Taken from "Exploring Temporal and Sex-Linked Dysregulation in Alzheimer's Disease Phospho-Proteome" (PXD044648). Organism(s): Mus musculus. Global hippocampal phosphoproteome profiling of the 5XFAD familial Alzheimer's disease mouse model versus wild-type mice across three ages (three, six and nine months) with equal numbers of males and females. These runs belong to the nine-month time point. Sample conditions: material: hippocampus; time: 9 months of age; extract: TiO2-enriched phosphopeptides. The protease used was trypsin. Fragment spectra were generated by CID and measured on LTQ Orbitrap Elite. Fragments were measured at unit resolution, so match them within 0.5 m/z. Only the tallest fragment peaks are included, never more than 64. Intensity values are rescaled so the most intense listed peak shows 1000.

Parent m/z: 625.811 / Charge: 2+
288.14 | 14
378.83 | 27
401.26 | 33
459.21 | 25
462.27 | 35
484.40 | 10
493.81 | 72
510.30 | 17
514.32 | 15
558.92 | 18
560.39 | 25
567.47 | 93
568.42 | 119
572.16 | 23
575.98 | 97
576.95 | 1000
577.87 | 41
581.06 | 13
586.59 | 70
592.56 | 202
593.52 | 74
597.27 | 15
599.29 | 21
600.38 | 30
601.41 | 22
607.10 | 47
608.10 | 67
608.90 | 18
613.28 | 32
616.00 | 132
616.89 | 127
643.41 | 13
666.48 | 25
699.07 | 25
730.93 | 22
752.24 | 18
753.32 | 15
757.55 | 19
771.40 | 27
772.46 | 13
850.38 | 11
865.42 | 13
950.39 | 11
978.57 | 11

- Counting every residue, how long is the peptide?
  Number of residues: 10.

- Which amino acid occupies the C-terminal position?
  R = arginine.

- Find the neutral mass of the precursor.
  1249.607 Da, where the mass equals 2 times (m/z − 1.00728).

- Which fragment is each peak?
  y3 +LLR	401.26
y6 +QEI	771.40
y8++ +SQ	493.81
b5	608.10
b4-H2O	462.27
b5-H3PO4	510.30
b7-H3PO4	752.24
b8-H3PO4	865.42
b9-H3PO4	978.57
precursor-H3PO4++	576.95
b5 isotope	608.90
y6 isotope	772.46

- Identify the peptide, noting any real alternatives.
  S[Phospho]PSQQEILLR, very likely, 95%

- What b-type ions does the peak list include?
  b5.

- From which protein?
  Diacylglycerol lipase-alpha (Dagla, Q6WQJ1), residues 954 to 963.